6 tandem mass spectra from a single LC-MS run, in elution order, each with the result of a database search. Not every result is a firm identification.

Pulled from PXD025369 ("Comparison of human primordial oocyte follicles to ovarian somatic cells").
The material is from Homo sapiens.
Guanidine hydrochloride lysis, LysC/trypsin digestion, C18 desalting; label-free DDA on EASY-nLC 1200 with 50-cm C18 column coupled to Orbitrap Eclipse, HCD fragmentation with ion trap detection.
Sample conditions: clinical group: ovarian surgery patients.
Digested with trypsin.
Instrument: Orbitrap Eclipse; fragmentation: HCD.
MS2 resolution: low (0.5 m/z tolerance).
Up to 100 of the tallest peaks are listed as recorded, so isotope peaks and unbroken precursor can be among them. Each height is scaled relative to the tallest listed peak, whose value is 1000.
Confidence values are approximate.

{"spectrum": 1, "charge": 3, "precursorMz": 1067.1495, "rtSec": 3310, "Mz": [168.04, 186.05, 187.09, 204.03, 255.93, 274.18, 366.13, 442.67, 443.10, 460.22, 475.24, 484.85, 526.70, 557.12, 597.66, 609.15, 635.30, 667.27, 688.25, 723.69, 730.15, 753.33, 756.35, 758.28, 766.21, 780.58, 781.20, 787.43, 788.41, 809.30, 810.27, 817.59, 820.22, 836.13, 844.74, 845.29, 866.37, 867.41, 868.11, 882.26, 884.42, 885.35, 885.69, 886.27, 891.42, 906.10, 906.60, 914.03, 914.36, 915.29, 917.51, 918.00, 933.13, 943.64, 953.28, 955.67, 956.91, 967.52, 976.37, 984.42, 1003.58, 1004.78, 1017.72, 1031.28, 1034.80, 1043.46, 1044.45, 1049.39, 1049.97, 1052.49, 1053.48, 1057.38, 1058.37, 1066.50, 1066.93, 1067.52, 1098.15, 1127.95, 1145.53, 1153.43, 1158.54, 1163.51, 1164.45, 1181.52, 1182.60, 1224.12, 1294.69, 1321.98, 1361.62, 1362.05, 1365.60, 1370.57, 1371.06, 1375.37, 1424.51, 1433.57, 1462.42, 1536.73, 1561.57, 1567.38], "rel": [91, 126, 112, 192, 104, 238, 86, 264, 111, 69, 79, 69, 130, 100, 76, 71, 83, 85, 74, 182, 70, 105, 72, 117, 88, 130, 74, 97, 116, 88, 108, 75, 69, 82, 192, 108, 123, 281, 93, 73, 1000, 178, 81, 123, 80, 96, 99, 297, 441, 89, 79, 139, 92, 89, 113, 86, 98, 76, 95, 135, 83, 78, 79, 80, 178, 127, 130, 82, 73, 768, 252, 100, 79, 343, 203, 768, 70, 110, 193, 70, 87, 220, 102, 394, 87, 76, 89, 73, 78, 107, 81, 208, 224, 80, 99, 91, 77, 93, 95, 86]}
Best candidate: GEGESPPVNGTDEAAGATGDAIEPAPPSQGAEAK with a sodium ion in place of a proton (+21.982 Da) (unlocalised)
Posterior probability: 40%
Fragment ions: y5 475.24, y8 +PSQ 787.43, y9 +P 884.42, y9 2+ 442.67, y11 +PA 1052.49, y11 2+ 526.70, y12 +E 1181.52, y13 +I 1294.69, y14 +A 1365.60, y17 2+ +TGD 820.22, y26 2+ 1224.12, y28 2+ +PV 1321.98, y29 2+ +P 1371.06, b5 460.22, b6 +P 557.12, b8 +PV 753.33, b15 1433.57, b17 +GA 1561.57, b17 2+ 781.20, b20 2+ +TGD 918.00, b21 2+ +A 953.28, y9-H2O 866.37, y12-H2O 1163.51, y29-H2O 2+ 1361.62, b9 or y9-NH3 867.41, y9 isotope 885.35, y11 isotope 1053.48, y12-H2O isotope 1164.45, y12 isotope 1182.60

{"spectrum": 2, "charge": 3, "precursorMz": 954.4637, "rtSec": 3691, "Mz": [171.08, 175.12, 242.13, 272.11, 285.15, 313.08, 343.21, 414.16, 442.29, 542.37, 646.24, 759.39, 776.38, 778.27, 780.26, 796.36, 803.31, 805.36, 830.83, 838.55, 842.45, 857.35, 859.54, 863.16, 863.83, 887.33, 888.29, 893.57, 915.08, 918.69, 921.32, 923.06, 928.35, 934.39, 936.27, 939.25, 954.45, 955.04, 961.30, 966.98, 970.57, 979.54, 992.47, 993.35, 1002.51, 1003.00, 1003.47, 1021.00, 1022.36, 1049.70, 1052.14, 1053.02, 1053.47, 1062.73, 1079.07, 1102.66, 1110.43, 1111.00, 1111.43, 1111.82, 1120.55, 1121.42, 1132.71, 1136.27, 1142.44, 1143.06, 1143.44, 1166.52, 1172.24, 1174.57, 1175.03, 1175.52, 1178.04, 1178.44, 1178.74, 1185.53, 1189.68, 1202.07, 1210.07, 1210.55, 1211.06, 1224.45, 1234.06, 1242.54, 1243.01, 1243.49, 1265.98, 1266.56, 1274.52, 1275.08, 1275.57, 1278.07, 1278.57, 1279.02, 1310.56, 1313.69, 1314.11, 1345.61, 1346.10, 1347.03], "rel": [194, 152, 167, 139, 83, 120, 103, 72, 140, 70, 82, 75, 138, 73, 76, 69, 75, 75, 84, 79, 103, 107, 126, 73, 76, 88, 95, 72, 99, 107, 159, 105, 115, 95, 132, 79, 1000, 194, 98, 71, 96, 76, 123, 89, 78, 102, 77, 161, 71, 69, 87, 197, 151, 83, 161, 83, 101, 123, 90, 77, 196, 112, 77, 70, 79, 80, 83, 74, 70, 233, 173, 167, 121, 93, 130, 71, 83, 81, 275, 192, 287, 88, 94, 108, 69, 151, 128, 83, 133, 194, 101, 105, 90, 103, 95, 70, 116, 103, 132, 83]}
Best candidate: AVAAEAQDTATRVQSQLQAM[Oxidation]QENVER at M+1
Posterior probability: 40%
Other possibilities: AVAAEAQDTATRVQSQ[Deamidated]LQAM[Oxidation]QENVER [15%]; AVAAEAQDTATRVQ[Deamidated]SQLQAM[Oxidation]QENVER [15%]; AVAAEAQ[Deamidated]DTATRVQSQLQAM[Oxidation]QENVER [5%]
Fragment ions, assuming the first: y1 +R 175.12, y5 646.24, y7 +M[Oxidation]Q 921.32, y8 +A 992.47, y9 +Q 1120.55, y14 2+ 838.55, y16 2+ +TR 966.98, y17 2+ +A 1002.51, y18 2+ +T 1053.02, y19 2+ +D 1111.00, y20 2+ +Q 1174.57, y21 2+ +A 1210.07, y22 2+ +E 1275.08, y23 2+ +A 1310.56, y24 2+ +A 1346.10, b2 +AV 171.08, b3 +A 242.13, b5 +AE 442.29, b9 857.35, b10 +A 928.35, b12 +TR 1185.53, b19 2+ 970.57, b16-H2O 2+ 805.36, a4 285.15, y8 isotope 993.35, y9 isotope 1121.42

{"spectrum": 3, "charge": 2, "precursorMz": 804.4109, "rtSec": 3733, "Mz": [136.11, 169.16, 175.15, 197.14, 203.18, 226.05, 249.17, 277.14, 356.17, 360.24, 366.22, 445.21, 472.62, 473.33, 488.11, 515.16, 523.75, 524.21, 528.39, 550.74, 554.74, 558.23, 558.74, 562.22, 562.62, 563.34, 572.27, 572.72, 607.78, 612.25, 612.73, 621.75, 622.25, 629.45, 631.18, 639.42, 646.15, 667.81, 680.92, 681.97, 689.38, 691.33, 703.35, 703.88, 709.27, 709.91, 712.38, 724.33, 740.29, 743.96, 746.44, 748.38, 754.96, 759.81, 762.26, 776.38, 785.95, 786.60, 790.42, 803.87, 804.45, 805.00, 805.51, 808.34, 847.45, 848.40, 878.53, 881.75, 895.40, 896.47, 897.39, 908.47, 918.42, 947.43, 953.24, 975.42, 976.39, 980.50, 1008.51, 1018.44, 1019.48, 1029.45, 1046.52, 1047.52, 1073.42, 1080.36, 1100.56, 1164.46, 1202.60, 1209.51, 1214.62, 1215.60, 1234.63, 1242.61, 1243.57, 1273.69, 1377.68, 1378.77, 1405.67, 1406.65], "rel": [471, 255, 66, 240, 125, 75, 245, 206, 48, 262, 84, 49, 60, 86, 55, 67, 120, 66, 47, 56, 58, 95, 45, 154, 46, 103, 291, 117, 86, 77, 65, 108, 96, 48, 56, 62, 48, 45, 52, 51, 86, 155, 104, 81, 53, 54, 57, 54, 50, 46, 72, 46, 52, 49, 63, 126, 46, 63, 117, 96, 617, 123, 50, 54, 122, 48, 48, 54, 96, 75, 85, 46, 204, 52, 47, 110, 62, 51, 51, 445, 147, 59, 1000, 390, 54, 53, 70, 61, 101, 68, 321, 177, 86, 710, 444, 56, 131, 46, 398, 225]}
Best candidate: GNYAERVGAGAPVYLA
Posterior probability: 99%
Peptide ends: one end was not made by the enzyme
Fragment ions: y2 +LA 203.18, y3 +Y 366.22, y5 +PV 562.22, y12 1202.60, y13 +A 1273.69, y15 2+ +NY 776.38, b6 691.33, b7 +V 790.42, b8 +G 847.45, b9 +A 918.42, b10 +G 975.42, b11 +A 1046.52, b11 2+ 523.75, b12 2+ +P 572.27, b13 +V 1242.61, b14 +Y 1405.67, b14 2+ 703.35, b11-NH3 1029.45, a10 947.43, a13 1214.62, a14 1377.68, imm(Y) 136.11, b8 isotope 848.40, b10 isotope 976.39, b11 isotope 1047.52, b13 isotope 1243.57, b14 isotope 1406.65

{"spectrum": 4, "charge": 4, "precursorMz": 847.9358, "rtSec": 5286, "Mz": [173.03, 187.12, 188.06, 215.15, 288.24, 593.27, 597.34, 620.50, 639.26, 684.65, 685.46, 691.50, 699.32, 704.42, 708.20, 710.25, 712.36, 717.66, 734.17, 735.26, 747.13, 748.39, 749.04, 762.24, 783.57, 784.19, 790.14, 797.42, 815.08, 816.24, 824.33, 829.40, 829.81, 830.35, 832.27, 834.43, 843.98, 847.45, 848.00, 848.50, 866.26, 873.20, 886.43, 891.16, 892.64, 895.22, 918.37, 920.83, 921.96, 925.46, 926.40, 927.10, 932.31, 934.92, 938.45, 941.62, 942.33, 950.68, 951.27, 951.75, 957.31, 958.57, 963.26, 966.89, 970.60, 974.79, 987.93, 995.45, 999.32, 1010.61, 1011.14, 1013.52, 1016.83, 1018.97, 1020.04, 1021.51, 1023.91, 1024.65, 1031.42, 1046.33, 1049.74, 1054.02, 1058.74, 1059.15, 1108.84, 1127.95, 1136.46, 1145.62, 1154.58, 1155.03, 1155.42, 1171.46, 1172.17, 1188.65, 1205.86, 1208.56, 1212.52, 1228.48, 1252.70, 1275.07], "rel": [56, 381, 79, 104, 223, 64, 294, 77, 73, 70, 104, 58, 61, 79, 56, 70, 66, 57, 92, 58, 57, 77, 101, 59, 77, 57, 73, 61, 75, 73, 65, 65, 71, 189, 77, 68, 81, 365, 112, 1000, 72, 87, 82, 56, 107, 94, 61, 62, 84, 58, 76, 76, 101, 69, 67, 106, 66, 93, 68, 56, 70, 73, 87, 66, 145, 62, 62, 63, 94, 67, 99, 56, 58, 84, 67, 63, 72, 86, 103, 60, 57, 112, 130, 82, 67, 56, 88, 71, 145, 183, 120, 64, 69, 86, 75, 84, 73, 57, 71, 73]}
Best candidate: TLSGFSSTSVLPHTGYIYHSDIVQSLPPDLR at M+1
Posterior probability: 40%
Fragment ions: y2 +LR 288.24, y5 +PPD 597.34, y6 +L 710.25, y7 +S 797.42, y8 +Q 925.46, y9 +V 1024.65, y11 +DI 1252.70, y16 2+ 958.57, y20 2+ 1155.03, y29 3+ 1058.74, b2 +TL 215.15, b6 593.27, a2 187.12

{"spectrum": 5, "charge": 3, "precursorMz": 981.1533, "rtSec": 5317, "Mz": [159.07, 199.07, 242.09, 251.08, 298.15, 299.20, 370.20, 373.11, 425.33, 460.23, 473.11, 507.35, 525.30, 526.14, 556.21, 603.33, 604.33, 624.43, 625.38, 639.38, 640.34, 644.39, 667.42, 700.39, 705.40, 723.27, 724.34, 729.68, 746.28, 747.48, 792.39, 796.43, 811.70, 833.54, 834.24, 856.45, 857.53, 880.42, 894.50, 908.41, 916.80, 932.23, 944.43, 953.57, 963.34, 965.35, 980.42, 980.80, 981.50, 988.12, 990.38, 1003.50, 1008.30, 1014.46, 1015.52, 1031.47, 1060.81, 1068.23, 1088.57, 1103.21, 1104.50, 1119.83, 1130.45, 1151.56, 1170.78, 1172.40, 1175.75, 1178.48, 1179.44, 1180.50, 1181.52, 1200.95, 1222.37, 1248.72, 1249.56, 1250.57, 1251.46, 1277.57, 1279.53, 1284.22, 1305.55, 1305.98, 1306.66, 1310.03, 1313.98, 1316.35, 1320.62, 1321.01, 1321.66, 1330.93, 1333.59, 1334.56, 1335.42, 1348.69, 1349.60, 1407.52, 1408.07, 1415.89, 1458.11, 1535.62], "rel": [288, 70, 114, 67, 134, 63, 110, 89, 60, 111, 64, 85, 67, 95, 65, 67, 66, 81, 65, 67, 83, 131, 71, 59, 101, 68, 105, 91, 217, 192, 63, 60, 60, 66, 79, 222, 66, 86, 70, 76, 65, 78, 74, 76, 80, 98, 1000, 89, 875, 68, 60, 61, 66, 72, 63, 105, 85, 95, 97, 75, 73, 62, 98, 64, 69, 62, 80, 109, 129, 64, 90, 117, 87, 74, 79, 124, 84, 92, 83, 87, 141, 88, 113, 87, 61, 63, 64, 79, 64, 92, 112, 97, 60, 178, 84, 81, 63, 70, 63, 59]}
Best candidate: unidentified

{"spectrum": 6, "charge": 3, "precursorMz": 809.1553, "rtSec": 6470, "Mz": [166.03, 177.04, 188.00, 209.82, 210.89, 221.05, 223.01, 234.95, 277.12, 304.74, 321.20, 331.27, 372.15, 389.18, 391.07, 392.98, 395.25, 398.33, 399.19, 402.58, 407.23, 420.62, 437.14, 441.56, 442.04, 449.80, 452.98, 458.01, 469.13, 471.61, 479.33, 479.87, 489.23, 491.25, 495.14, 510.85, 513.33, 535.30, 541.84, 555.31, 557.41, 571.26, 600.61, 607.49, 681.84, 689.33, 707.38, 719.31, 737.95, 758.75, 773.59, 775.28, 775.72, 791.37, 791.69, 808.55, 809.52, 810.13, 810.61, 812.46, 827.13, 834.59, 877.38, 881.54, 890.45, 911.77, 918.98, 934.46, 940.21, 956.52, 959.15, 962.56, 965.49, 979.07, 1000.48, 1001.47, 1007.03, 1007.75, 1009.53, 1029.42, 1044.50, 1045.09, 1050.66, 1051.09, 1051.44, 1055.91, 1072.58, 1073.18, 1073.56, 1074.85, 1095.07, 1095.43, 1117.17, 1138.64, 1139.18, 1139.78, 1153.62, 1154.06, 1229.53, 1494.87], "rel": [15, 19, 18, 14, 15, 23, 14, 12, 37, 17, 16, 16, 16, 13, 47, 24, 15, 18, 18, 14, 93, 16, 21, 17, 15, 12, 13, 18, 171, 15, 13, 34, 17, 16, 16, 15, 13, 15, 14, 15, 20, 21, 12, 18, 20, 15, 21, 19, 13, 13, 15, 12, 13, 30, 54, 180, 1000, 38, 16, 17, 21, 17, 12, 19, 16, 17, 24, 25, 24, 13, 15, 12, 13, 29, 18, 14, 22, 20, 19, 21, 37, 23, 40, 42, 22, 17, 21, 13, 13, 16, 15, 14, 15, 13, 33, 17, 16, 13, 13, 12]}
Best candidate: unidentified